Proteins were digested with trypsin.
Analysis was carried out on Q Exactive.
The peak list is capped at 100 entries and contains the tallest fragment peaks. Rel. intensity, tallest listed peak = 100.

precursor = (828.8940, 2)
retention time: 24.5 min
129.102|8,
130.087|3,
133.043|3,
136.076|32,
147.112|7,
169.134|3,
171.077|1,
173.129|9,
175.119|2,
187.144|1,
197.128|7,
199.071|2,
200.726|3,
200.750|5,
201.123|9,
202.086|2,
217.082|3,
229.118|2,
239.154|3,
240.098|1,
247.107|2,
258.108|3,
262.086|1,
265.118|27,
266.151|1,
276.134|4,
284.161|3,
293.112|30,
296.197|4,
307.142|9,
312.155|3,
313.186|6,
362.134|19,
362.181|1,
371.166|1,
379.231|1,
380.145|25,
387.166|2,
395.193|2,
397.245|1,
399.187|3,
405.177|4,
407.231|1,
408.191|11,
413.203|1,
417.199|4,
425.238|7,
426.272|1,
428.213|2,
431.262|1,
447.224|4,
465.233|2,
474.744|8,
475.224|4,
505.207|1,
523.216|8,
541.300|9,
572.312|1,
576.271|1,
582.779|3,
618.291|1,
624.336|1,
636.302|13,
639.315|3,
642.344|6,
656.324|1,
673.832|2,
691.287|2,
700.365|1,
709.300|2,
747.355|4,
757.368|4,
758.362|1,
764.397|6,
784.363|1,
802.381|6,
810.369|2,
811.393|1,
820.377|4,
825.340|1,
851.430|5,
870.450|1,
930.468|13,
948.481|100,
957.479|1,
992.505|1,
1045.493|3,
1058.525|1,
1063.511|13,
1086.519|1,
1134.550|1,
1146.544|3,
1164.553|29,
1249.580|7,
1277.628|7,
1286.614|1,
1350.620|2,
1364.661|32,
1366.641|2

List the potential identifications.
1. YESLTDPSKLDTC[Carbamidomethyl]K 0.99

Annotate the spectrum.
147.112 = y(1), 307.142 = y(2), 408.191 = y(3), 523.216 = y(4), 636.302 = y(5), 764.397 = y(6), 851.430 = y(7), 948.481 = y(8), 474.744 = y(8)++, 1063.511 = y(9), 1164.553 = y(10), 582.779 = y(10)++, 1277.628 = y(11), 639.315 = y(11)++, 1364.661 = y(12), 747.355 = y(13)++, 293.112 = b(2), 380.145 = b(3), 709.300 = b(6), 1134.550 = b(10), 1249.580 = b(11), 1350.620 = b(12), 129.102 = y(1)-H2O, 130.087 = y(1)-NH3, 505.207 = y(4)-H2O, 618.291 = y(5)-H2O, 930.468 = y(8)-H2O, 1045.493 = y(9)-H2O, 1146.544 = y(10)-H2O, 673.832 = y(12)-H2O++, 362.134 = b(3)-H2O, 475.224 = b(4)-H2O, 576.271 = b(5)-H2O, 691.287 = b(6)-H2O, 265.118 = a(2), 820.377 = parent-NH3++, 173.129 = internal SL-CO, 199.071 = internal ES-H2O, 201.123 = internal SL, 217.082 = internal ES, 229.118 = internal LD, 262.086 = internal TC[Carbamidomethyl], 313.186 = internal PSK, 417.199 = internal SLTD, 426.272 = internal PSKL, 428.213 = internal DPSK, 541.300 = internal PSKLD, 642.344 = internal PSKLDT, 133.043 = imm(C(cam)), 136.076 = imm(Y)

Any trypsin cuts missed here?
1, namely after K9.